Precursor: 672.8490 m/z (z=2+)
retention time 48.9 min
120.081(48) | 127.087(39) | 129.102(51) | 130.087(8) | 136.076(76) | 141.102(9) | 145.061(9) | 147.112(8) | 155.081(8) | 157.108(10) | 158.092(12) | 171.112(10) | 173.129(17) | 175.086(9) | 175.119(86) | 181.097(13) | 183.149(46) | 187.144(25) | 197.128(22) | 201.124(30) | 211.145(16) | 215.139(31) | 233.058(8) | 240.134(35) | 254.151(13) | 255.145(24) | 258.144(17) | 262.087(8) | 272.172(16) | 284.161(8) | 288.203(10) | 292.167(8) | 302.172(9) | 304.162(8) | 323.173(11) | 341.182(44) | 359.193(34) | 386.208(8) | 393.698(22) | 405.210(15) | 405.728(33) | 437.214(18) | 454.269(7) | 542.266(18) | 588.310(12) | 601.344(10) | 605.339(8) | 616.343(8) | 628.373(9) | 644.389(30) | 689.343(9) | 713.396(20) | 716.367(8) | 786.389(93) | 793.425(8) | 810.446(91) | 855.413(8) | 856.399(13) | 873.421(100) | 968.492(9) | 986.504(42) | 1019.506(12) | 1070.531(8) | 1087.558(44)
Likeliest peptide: GSITLSPFHTER, 0.99
Error: +0.1 ppm; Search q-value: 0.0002; Protein match: Psmd2 protein (PTSG_07610, F2UH94); Location: 762-773; Protein's organism: Salpingoeca rosetta
Peak assignments: 175.119 -> y1; 304.162 -> y2; 405.210 -> y3; 542.266 -> y4; 689.343 -> y5; 786.389 -> y6; 393.698 -> y6++; 873.421 -> y7; 437.214 -> y7++; 986.504 -> y8; 1087.558 -> y9; 145.061 -> b2; 258.144 -> b3; 359.193 -> b4; 157.108 -> y1-H2O; 158.092 -> y1-NH3; 855.413 -> y7-H2O; 856.399 -> y7-NH3; 968.492 -> y8-H2O; 1070.531 -> y9-NH3; 240.134 -> b3-H2O; 341.182 -> b4-H2O; 454.269 -> b5-H2O; 173.129 -> internal SI-CO; 187.144 -> internal IT-CO; 197.128 -> internal IT-H2O; 201.124 -> internal SI; 215.139 -> internal IT; 284.161 -> internal SIT-H2O; 302.172 -> internal SIT; 120.081 -> immonium F

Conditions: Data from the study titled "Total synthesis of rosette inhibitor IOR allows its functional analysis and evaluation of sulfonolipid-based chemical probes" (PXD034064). Enzyme used for proteolysis: trypsin.